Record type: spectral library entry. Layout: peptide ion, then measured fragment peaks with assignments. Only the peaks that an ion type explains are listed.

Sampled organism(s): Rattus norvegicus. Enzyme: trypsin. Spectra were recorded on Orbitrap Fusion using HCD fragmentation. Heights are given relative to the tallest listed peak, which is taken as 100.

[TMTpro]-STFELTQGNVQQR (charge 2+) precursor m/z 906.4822
158.092|19 "y1-17"
175.119|77 "y1"
286.151|30 "y2-17"
303.177|20 "y2"
305.214|57 "intact tag"
364.251|22 "a1"
392.246|73 "b1"
414.209|20 "y3-17"
431.236|25 "y3"
465.299|15 "a2"
493.293|43 "b2"
530.304|25 "y4"
612.367|22 "a3"
622.352|13 "b3-18"
627.320|19 "y5-17"
640.362|32 "b3"
701.368|36 "y6"
741.409|17 "a4"
769.404|100 "b4"
812.400|15 "y7-17"
829.426|30 "y7"
882.488|45 "b5"
897.970|21 "p-17(2+)"
930.474|44 "y8"
965.525|15 "b6-18"
983.537|23 "b6"
1043.558|85 "y9"
1172.600|36 "y10"
1282.658|21 "b9"
1319.669|49 "y11"
1420.715|32 "y12"
Probability correct: 99%

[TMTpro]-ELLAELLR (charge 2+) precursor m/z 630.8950
157.108|3 "y1-18"
158.092|15 "y1-17"
175.119|100 "y1"
199.180|8 "internal-LL-28"
201.087|9 "internal-AE"
227.175|8 "internal-LL"
243.134|4 "internal-EL"
271.176|17 "y2-17"
288.203|10 "y2"
298.212|2 "internal-LLA"
305.214|5 "intact tag"
314.171|15 "internal-LAE"
384.260|8 "y3-17"
401.287|44 "y3"
406.262|5 "a1"
427.255|9 "internal-LLAE"
434.257|27 "b1"
519.346|4 "a2"
530.329|5 "y4"
547.341|26 "b2"
601.366|11 "y5"
660.424|33 "b3"
714.450|9 "y6"
731.461|29 "b4"
827.534|31 "y7"
832.509|6 "a5"
860.504|50 "b5"
973.587|11 "b6"
Probability correct: 99%

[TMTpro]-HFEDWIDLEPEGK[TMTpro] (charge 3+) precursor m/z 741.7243
120.081|11 "imm. F"
159.091|49 "imm. W"
199.107|18 "internal-EP-28"
201.123|11 "internal-ID-28"
221.640|6 "b1(2+)"
227.102|11 "internal-EP"
229.118|7 "internal-ID"
274.118|4 "internal-DW-28"
295.174|11 "b2(2+)"
302.113|6 "internal-DW"
305.214|14 "intact tag"
359.695|17 "b3(2+)"
367.721|20 "y4(2+)"
392.145|5 "internal-FED"
414.278|10 "a1"
415.197|5 "internal-DWI"
417.209|100 "b4(2+)"
442.273|46 "b1"
451.319|20 "y1"
508.341|53 "y2"
510.248|21 "b5(2+)"
561.346|5 "a2"
566.790|5 "b6(2+)"
589.341|11 "b2"
619.372|8 "y3-18"
624.303|28 "b7(2+)"
637.383|32 "y3"
718.383|16 "b3"
734.435|76 "y4"
833.410|46 "b4"
991.493|4 "a5"
1019.487|6 "b5"
1020.492|8 "b5 13C"
1247.598|5 "b7"
Probability correct: 99%

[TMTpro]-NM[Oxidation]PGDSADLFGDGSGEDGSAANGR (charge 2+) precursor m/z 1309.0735
158.092|4 "y1-17"
175.119|8 "y1"
232.140|4 "y2"
305.214|8 "intact tag"
329.156|4 "y3-17"
346.183|7 "y3"
391.262|24 "a1"
417.220|6 "y4"
419.257|50 "b1"
488.257|5 "y5"
502.294|19 "b2-64"
566.292|16 "b2"
575.289|5 "y6"
615.284|3 "y7-17"
632.310|100 "y7"
730.311|3 "y8-17"
747.337|9 "y8"
771.394|24 "b5-64"
835.393|8 "b5"
858.429|3 "b6-64"
933.399|3 "y10"
993.457|3 "b7"
1020.430|4 "y11"
1044.490|17 "b8-64"
1059.443|5 "y12-18"
1077.453|55 "y12"
1108.487|5 "b8"
1157.574|3 "b9-64"
1192.474|3 "y13"
1249.501|13 "y14"
1277.070|28 "p-64(2+)"
1304.641|3 "b10-64"
1396.565|6 "y15"
1476.684|5 "b12-64"
1509.651|16 "y16"
1782.748|6 "y19"
Probability correct: 99%

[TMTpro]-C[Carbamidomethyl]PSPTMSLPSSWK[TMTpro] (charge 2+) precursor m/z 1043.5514
185.092|5 "internal-PS"
199.107|4 "internal-PT"
305.214|25 "intact tag"
417.180|4 "internal-SPTM"
437.249|34 "a1"
451.319|51 "y1"
465.244|100 "b1"
514.232|4 "internal-PSPTM"
530.262|5 "internal-PTMSL"
601.264|5 "internal-PSPTMS"
621.334|10 "a3"
631.317|4 "b3-18"
637.398|17 "y2"
649.328|27 "b3"
724.430|17 "y3"
811.463|6 "y4"
847.429|8 "b5"
890.503|4 "y5-18"
908.515|100 "y5"
950.474|3 "a6"
978.468|9 "b6"
1021.599|7 "y6"
1034.544|4 "p-18(2+)"
1037.502|3 "a7"
1047.490|7 "b7-18"
1065.503|14 "b7"
1108.631|11 "y7"
1150.589|10 "a8"
1160.577|9 "b8-18"
1178.584|13 "b8"
1239.670|5 "y8"
1437.773|5 "y10"
1621.854|7 "y12"
Probability correct: 99%

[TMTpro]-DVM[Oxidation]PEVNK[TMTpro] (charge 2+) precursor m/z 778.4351
227.103|5 "internal-PE"
305.214|30 "intact tag"
326.171|5 "internal-PEV"
392.246|10 "a1"
420.241|84 "b1"
440.214|3 "internal-PEVN"
451.320|32 "y1"
491.314|40 "a2"
519.309|48 "b2"
565.362|38 "y2"
602.346|36 "b3-64"
664.431|22 "y3"
666.345|25 "b3"
746.436|100 "p-64(2+)"
793.473|4 "y4"
828.442|18 "b5-64"
890.526|58 "y5"
892.440|5 "b5"
927.510|10 "b6-64"
973.563|20 "y6-64"
991.508|4 "b6"
1037.559|3 "y6"
1041.553|7 "b7-64"
1072.632|10 "y7-64"
Probability correct: 99%